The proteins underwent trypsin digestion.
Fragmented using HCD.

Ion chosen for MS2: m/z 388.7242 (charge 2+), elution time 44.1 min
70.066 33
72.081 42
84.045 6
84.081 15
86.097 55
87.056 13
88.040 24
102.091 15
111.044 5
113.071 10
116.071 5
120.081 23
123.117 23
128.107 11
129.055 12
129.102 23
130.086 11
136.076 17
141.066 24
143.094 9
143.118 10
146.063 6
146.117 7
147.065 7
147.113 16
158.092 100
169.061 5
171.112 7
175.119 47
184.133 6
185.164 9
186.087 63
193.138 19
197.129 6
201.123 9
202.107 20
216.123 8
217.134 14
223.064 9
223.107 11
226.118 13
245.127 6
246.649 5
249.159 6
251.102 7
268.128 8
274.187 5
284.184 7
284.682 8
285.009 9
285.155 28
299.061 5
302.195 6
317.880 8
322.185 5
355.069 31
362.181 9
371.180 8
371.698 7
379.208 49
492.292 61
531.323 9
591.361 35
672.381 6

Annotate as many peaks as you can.
Imm-V (72.081), Imm-L/I (86.097), a1 (87.056), Imm-F (120.081), int(AV-28) (143.118), a2 (158.092), b2-17 (169.061), int(AV) (171.112), y1 (175.119), b2 (186.087), y4^2 (246.649), b3-17 (268.128), b3 (285.155), y2 (322.185), y3-17 (362.181), y3 (379.208), y4 (492.292), y5 (591.361)

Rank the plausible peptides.
NAVLGFR
P(correct): 99%

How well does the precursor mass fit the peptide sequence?
A theoretical m/z of 388.7243 puts the error at -0.3 ppm.

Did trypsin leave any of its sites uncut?
Count: 0.